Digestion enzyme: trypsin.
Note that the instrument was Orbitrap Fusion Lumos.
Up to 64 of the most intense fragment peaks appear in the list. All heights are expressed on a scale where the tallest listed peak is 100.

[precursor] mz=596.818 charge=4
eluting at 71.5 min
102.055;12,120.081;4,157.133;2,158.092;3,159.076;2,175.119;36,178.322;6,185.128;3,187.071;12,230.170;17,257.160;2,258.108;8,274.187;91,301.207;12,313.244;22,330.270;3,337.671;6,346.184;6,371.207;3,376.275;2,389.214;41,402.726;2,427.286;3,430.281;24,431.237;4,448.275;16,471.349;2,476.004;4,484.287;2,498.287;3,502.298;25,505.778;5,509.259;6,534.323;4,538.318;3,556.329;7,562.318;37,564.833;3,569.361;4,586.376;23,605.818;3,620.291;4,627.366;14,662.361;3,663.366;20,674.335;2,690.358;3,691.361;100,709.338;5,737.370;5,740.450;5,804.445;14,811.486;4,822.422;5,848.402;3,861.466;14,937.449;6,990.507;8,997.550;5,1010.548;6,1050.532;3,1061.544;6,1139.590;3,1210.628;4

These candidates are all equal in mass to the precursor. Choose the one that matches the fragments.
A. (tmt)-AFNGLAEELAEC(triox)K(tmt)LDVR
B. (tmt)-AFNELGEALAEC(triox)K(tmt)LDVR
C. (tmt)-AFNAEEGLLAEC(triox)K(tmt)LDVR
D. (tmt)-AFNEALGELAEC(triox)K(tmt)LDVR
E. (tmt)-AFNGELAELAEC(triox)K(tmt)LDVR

Answer: B
A count of matched b and y ions gives 15 for A, 19 for B, 15 for C, 16 for D and 16 for E.

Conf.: high, 90%
Annotation: 175.119 y1+ +R; 274.187 y2+ +V; 389.214 y3+ +D; 502.298 y4+ +L; 430.281 y5++ +K(tmt); 1010.548 y6+ +C(triox); 505.778 y6++; 1139.590 y7+ +E; 1210.628 y8+ +A; 605.818 y8++; 662.361 y9++ +L; 301.207 b1+ +(tmt)-A; 448.275 b2+ +F; 562.318 b3+ +N; 691.361 b4+ +E; 804.445 b5+ +L; 861.466 b6+ +G; 990.507 b7+ +E; 1061.544 b8+ +A; 158.092 y1-NH3+; 257.160 y2-NH3+; 371.207 y3-H2O+; 484.287 y4-H2O+; 674.335 b4-NH3+; 534.323 a3+; 663.366 a4+; 157.133 internal-AL-CO; 159.076 internal-GE-CO; 185.128 internal-AL; 187.071 internal-GE; 258.108 internal-GEA; 471.349 internal-K(tmt)L; 509.259 internal-C(triox)K(tmt); 586.376 internal-K(tmt)LD; 709.338 internal-AEC(triox)K(tmt); 737.370 internal-C(triox)K(tmt)LD; 102.055 E immonium; 120.081 F immonium; 230.170 whole tag